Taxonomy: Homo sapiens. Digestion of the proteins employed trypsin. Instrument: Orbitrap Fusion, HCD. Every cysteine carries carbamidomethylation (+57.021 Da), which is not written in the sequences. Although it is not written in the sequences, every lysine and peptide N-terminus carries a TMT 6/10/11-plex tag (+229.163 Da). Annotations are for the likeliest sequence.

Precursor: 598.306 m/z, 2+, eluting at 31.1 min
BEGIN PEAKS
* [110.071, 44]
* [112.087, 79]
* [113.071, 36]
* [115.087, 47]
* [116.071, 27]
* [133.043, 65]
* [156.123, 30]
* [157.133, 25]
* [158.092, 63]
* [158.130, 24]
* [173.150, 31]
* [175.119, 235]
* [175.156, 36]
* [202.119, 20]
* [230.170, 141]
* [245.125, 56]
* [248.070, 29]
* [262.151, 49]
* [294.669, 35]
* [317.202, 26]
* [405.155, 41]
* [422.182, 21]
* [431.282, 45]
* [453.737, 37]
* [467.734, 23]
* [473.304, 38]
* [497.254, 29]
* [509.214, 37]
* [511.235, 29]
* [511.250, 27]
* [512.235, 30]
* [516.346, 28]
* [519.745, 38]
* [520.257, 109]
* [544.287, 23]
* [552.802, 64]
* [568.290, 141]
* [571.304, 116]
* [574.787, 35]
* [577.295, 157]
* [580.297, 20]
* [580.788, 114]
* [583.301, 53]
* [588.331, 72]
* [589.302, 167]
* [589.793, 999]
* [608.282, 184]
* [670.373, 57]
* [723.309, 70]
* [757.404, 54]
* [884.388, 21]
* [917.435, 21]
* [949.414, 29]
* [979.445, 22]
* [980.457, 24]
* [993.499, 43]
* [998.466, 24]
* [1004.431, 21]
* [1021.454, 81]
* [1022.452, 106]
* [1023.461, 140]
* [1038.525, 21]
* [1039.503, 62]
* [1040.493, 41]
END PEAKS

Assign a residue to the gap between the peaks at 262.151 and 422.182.
The spacing of 160.031 matches cysteine (C) with carbamidomethylation, whose residue mass is 160.031.

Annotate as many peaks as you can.
112.087 → imm R-NH3
133.043 → imm C(cam)
158.092 → y_1-NH3+
175.119 → y_1+
230.170 → cleaved tag
245.125 → y_2-NH3+
248.070 → int. SC
262.151 → y_2+
317.202 → b_1+
405.155 → y_3-NH3+
422.182 → y_3+
467.734 → b_6++
473.304 → b_2+
509.214 → y_4+
511.250 → b_7++
571.304 → b_3-NH3+
588.331 → b_3+
589.302 → parent-H2O++
589.793 → parent-NH3++
608.282 → y_5+
670.373 → b_4-NH3+
723.309 → y_6+
757.404 → b_5-NH3+
917.435 → b_6-NH3+

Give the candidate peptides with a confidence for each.
1. SRDVSCSR: firm

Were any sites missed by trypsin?
Missed cleavages: 1; C-terminal to R2.

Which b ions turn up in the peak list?
b1, b2, b3, b6 and b7.

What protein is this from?
Myeloid-associated differentiation marker (MYADM, Q96S97), residues 274 to 281.